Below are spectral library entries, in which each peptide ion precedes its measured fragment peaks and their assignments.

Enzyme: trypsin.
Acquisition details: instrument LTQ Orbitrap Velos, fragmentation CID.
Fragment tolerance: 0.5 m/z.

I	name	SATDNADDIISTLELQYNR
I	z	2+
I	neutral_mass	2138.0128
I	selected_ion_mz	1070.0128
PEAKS
(452.24) 9 <y3>
(580.31) 31 <y4>
(693.36) 15 <y5>
(773.42) 8
(822.31) 24 <y6>
(823.40) 9 <y6 M+1>
(859.71) 8
(868.42) 9
(874.63) 27
(875.57) 56
(876.53) 8
(885.33) 12 <b9-18>
(886.36) 9
(890.58) 9
(903.23) 8 <b9>
(916.58) 9
(935.56) 21 <y7>
(945.64) 18
(946.54) 29
(982.51) 10
(998.48) 11 <b10-18>
(999.43) 12 <b10-17>
(1014.75) 9
(1016.25) 14
(1026.40) 11 <y18^2>
(1035.69) 8
(1036.52) 18 <y8>
(1037.61) 15 <y8 M+1>
(1038.54) 12
(1040.92) 9
(1046.51) 10
(1047.50) 9
(1048.95) 12
(1052.30) 53
(1053.35) 28
(1087.56) 9
(1088.53) 9
(1092.61) 17
(1093.59) 32
(1094.53) 13
(1123.61) 100 <y9>
(1124.57) 61 <y9 M+1>
(1158.42) 9
(1175.54) 8
(1176.56) 12 <a12>
(1193.62) 11
(1194.64) 11
(1195.58) 11
(1232.00) 11
(1232.74) 12
(1236.60) 55 <y10>
(1237.69) 29 <y10 M+1>
(1246.50) 8
(1247.66) 15
(1248.66) 14
(1249.70) 44
(1250.80) 14
(1264.36) 17
(1265.59) 18
(1446.71) 9 <b14 or y12-18>
(1541.64) 10 <b15-18>
(1542.62) 9 <b15-18 M+1>
(1687.82) 13 <b16>
(1688.77) 12 <b16 M+1>
END
Est. probability: 99%